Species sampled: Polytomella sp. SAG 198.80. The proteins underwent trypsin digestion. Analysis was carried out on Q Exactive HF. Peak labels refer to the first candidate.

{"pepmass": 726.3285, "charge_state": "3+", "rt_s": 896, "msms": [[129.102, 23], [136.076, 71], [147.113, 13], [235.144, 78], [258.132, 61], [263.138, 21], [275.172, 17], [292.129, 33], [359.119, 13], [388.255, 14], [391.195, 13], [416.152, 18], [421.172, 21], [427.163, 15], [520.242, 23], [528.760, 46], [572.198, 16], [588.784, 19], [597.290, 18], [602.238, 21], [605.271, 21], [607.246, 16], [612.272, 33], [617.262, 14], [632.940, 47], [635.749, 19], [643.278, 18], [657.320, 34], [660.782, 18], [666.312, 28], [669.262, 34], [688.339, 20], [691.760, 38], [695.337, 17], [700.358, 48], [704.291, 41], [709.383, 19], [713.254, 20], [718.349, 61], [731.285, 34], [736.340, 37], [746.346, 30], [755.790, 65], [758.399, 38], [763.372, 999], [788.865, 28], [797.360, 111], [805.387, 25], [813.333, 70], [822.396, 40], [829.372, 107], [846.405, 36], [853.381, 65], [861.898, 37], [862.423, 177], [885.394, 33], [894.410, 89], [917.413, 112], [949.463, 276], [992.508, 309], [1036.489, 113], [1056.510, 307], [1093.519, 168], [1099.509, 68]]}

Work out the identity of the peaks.
129.102 is y1-18; 136.076 is imm Y; 147.113 is y1; 235.144 is a2; 263.138 is b2; 275.172 is y2; 388.255 is y3; 391.195 is b3; 421.172 is YQE internal; 520.242 is b4; 528.760 is y9^2; 597.290 is y10^2; 602.238 is WYDH internal; 607.246 is YQEW internal; 669.262 is PHSAM[Oxidation]E internal; 718.349 is y6-17; 736.340 is y12^2; 758.399 is y7-64; 822.396 is y7; 829.372 is y13^2; 992.508 is y9-64; 1056.510 is y9

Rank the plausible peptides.
1. VYQEWYDHPHSAM[Oxidation]ELQK - very strong, 99%

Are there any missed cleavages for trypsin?
Missed sites: 0.

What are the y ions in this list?
y1, y2, y3, y7, y9, y10, y12 and y13.

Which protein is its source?
Probable N-acetyl-gamma-glutamyl-phosphate reductase, chloroplastic (PPAR00522_LOCUS6612, A0A7S0URU5, Polytomella parva), residues 140 to 156.

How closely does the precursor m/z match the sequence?
The m/z should be 726.3301 in theory, so the error is -2.2 ppm.